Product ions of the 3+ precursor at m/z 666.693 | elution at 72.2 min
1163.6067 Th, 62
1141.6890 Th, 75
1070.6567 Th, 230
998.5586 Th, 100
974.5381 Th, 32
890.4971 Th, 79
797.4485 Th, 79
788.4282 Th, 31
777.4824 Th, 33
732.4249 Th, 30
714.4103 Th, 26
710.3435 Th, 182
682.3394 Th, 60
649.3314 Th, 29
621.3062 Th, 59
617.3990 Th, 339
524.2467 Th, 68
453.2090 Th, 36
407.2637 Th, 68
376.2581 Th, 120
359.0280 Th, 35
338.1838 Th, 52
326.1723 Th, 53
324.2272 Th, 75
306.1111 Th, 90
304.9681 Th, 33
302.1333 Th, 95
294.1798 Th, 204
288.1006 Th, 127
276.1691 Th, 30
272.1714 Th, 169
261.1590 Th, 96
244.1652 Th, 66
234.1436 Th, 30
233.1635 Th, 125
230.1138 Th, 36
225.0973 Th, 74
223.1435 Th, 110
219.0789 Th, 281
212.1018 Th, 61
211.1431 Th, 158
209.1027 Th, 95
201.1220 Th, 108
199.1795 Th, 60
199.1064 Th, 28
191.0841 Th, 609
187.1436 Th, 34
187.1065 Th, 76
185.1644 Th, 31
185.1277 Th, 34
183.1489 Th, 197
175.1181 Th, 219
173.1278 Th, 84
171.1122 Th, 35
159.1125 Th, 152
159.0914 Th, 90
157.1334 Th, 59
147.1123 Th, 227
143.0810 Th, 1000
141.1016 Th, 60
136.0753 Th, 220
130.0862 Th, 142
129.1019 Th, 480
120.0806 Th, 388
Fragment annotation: 147.1123 y1 +K | 294.1798 y2 +F | 407.2637 y3 +L | 617.3990 y5 +PL | 732.4249 y6 +D | 1070.6567 y9 +PLK | 1141.6890 y10 +A | 797.4485 y14++ | 890.4971 y16++ +SV | 219.0789 b2 +SM | 306.1111 b3 +S | 129.1019 y1-H2O | 130.0862 y1-NH3 | 276.1691 y2-H2O | 714.4103 y6-H2O | 288.1006 b3-H2O | 682.3394 b13-H2O++ | 191.0841 a2 | 302.1333 int(SVD) | 324.2272 int(PLL) | 326.1723 int(DPL) | 453.2090 int(DLSH) | 120.0806 immonium F
Top hit: SMSVDLSHAPLKDPLLFK
Estimated probability: 99%
Formula: C91H148N22O26S; Explained intensity: 47%; Protein match: Bridge-like lipid transfer protein family member 3B (Bltp3b, A2RSJ4); Organism: Mus musculus; Neutral mass: 1997.057 Da; Order taken from the database: S1-M2, D5-H8, P10-K12, P14-L15

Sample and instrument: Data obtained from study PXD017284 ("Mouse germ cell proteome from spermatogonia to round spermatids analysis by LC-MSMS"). Sample: Mus musculus. Conditions of this sample: material: male germ cells; fraction: fraction 4. The sample was digested using trypsin. The spectra come from Q Exactive HF, and fragmentation was by HCD.